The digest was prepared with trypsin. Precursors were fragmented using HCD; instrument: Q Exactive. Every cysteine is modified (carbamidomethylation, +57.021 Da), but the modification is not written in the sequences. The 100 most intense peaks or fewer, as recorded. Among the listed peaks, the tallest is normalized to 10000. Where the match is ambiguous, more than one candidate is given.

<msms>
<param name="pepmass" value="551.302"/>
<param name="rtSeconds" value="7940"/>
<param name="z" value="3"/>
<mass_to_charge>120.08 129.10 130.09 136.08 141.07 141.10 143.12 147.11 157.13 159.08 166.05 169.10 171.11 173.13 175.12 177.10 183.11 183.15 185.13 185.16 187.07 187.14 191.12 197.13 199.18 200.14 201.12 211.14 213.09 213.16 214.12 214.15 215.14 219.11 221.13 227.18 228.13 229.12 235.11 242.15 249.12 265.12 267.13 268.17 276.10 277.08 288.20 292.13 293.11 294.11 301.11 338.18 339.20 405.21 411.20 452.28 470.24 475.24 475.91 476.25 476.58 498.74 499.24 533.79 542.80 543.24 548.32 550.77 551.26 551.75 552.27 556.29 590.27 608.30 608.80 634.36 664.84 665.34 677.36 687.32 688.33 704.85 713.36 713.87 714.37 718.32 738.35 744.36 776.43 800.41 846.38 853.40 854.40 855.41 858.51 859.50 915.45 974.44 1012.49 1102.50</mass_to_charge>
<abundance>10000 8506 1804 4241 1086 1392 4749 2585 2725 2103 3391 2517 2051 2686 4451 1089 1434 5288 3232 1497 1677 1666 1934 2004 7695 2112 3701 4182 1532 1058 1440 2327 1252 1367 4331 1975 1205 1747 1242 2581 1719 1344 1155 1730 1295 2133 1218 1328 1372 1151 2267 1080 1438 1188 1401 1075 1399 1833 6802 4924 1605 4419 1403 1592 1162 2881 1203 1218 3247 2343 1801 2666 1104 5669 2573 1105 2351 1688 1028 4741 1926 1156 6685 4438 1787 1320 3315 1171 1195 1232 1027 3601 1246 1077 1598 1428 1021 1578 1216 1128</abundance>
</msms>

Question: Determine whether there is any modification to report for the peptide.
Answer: No, none.

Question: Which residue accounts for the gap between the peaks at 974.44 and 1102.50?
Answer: The gap equals 128.06 and corresponds to glutamine (Q), which has a residue mass of 128.06.

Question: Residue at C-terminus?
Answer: The residue is arginine (R).

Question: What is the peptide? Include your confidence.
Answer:
- LIPLLQQQQDHYR [0.99]

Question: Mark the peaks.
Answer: imm. Y = 136.08, y1 = 175.12, a2 = 199.18, b2 = 227.18, y2 = 338.18, internal PLLQ = 452.28, y3 = 475.24, y11+++ = 475.91, y11+++ isotope = 476.25, y11+++ 2nd isotope = 476.58, y8-NH3++ = 543.24, y4 = 590.27, y9++ = 608.30, y9++ isotope = 608.80, y10++ = 664.84, y10++ isotope = 665.34, y11-NH3++ = 704.85, y11++ = 713.36, y11++ isotope = 713.87, y11++ 2nd isotope = 714.37, y5 = 718.32, y6 = 846.38, y7 = 974.44, y8 = 1102.50